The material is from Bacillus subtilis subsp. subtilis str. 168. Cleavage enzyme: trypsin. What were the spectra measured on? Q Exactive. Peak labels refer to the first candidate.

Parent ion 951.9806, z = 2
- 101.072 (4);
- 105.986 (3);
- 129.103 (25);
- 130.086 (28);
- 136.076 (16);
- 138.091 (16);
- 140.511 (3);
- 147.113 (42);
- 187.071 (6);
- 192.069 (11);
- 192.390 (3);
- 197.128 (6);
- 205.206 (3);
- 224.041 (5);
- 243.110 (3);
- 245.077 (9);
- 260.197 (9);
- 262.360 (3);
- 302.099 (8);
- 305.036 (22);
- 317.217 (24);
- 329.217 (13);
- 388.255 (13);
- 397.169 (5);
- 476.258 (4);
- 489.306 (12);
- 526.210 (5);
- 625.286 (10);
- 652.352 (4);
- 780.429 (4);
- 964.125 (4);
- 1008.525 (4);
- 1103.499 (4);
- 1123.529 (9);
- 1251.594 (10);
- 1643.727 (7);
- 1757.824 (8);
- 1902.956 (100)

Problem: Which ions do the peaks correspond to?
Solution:
* 147.113 = y1
* 260.197 = y2
* 317.217 = y3
* 388.255 = y4
* 489.306 = y5
* 780.429 = y7
* 397.169 = b4
* 526.210 = b5
* 625.286 = b6
* 1008.525 = b9
* 1123.529 = b10
* 1251.594 = b11
* 129.103 = y1-H2O
* 130.086 = y1-NH3
* 1902.956 = precursor
* 245.077 = int. DE
* 101.072 = imm Q
* 136.076 = imm Y

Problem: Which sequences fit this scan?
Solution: (pyro)-QAVDEVLRNDQYTAGIK, probability 99%

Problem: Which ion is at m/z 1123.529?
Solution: The ion b10 accounts for m/z 1123.529: the first 10 residues (QAVDEVLRND), charge 1+.